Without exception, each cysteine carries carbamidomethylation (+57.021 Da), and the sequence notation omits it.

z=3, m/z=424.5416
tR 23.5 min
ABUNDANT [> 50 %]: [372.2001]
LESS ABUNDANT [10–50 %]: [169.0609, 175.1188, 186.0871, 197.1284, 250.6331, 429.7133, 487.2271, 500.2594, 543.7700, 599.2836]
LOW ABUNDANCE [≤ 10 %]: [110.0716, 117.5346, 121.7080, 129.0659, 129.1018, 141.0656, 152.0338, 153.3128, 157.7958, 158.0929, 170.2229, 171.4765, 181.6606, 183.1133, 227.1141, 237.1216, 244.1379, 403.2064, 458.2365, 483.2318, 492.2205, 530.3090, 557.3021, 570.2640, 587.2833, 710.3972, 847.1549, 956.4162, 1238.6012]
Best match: GQLDDSRPGNGR
P(correct): 0.99
Calculated mass: 1270.6014 Da | Error: +1.2 ppm | Explained intensity: 73% | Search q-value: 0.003 | Protein match: Conserved protein (Rv1732c, P71990)
Fragment assignments: {"y1 +R": 175.1188, "y4 +GNG": 403.2064, "y5 +P": 500.2594, "y5(2+)": 250.6331, "y7(2+) +SR": 372.2001, "y8(2+) +D": 429.7133, "y9(2+) +D": 487.2271, "y10(2+) +L": 543.7700, "b2 +GQ": 186.0871, "y5-NH3": 483.2318, "y9-NH3": 956.4162, "y11-NH3(2+)": 599.2836, "b2-NH3": 169.0609, "a2": 158.0929}

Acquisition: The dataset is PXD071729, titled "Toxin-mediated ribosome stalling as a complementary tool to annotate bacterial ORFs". Species sampled: Mycobacterium tuberculosis H37Rv. Enzyme: trypsin. Spectra were acquired on Orbitrap Eclipse.